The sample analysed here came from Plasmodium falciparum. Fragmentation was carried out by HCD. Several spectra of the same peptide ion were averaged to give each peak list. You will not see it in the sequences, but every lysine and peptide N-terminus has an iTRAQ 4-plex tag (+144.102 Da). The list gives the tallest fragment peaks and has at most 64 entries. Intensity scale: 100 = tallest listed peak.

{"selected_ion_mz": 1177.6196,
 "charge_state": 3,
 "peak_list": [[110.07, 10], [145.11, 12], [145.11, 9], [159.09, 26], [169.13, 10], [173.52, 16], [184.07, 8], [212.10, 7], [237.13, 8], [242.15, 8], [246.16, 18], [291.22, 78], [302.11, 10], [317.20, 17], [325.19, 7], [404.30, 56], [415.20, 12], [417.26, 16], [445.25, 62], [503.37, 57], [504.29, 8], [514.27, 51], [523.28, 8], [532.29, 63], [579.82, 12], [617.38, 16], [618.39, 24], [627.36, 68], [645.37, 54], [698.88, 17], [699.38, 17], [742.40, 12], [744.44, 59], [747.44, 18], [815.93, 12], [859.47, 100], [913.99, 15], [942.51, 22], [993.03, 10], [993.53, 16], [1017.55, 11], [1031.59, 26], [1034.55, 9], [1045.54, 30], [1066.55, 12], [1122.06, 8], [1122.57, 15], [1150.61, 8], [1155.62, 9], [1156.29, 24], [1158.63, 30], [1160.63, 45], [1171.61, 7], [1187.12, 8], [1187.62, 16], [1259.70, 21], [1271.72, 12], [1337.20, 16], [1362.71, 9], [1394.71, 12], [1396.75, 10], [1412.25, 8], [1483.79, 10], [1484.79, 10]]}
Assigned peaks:
m/z 291.22: y1
m/z 404.30: y2
m/z 503.37: y3
m/z 618.39: y4
m/z 747.44: y5
m/z 1031.59: y8
m/z 1160.63: y9
m/z 1259.70: y10
m/z 1396.75: y11
m/z 698.88: y11^2+
m/z 1483.79: y12
m/z 742.40: y12^2+
m/z 815.93: y13^2+
m/z 913.99: y15^2+
m/z 942.51: y16^2+
m/z 993.03: y17^2+
m/z 1066.55: y18^2+
m/z 1187.12: y20^2+
m/z 246.16: b1
m/z 317.20: b2
m/z 445.25: b3
m/z 532.29: b4
m/z 645.37: b5
m/z 744.44: b6
m/z 859.47: b7
m/z 1045.54: b8
m/z 1158.63: b9
m/z 1271.72: b10
m/z 1034.55: y18-CH4SO^2+
m/z 1122.06: y19-NH3^2+
m/z 514.27: b4-H2O
m/z 627.36: b5-H2O
m/z 417.26: a3
m/z 504.29: a4
m/z 617.38: a5
m/z 1017.55: a8
m/z 1156.29: prec-CH4SO^3+
m/z 1171.61: prec-H2O^3+
m/z 237.13: int. HV
m/z 242.15: int. LQ
m/z 302.11: int. DW
m/z 415.20: int. DWL
m/z 110.07: imm. H
m/z 159.09: imm. W
m/z 145.11: cleaved tag
m/z 699.38: y11^2+ iso1
m/z 993.53: y17^2+ iso1
m/z 1122.57: y19-NH3^2+ iso1
m/z 1187.62: y20^2+ iso1
m/z 1484.79: y12 iso1
Best candidate: TAQSIVDWLLQM[+15.9949]TGPVFSHVEGNIEDVLK
Match confidence: firm
Mods: oxidation on M12 | Molecular formula: C153[13C]6H252N38[15N]2O48S | Bonds covered: 25 of 28 | Residues whose order the peaks leave open: P15-V16, G22-I24